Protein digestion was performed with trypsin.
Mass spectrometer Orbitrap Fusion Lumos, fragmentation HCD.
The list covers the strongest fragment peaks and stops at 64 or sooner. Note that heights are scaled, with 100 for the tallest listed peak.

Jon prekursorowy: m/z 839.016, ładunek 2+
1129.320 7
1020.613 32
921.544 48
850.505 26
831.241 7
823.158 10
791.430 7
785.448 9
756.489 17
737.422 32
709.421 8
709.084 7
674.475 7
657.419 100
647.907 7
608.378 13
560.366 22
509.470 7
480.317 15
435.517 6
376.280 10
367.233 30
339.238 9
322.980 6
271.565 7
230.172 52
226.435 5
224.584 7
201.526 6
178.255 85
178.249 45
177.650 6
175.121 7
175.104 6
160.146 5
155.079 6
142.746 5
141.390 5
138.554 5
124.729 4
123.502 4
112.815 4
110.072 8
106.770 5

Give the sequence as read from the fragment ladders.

The uncharged mass of the precursor at m/z 839.016 (2+) is 1676.017 Da.

The y series goes from the C-terminus, and its starting value is water plus a proton (19.018):
y1 376.280: +357.262 = K(+229.16)
y3 560.366: +184.086 = perhaps P + S (order unknown)
y4 657.419: +97.053 = P
y5 756.489: +99.070 = V
Gap from the last y ion to MH+: 920.54 = a gap, not read here

For the b series, read from the N-terminus and start from a proton (1.007):
b1 367.233: +366.226 = H with the terminal +229.16
b2 480.317: +113.084 = L/I
b3 608.378: +128.061 = Q
b4 737.422: +129.044 = E
b5 850.505: +113.083 = L/I
b6 921.544: +71.039 = A
b7 1020.613: +99.069 = V

Partial sequence: [+229.1629]-HLQELAVP(184.086 Da)K[+229.1629]. L is written for L/I.

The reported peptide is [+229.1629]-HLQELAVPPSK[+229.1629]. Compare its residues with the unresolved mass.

184.086 = PS (calculated 184.085)
Its calculated mass is 1676.003 Da, and the precursor gives 1676.017.

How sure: high
Matched peaks: 657.419: y4 | 230.172: cleaved tag | 921.544: b6 | 737.422: b4 | 1020.613: b7 | 367.233: b1 | 850.505: b5 | 560.366: y3 | 756.489: y5 | 480.317: b2 | 608.378: b3 | 376.280: y1 | 339.238: a1 | 110.072: imm(H) | 709.421: a4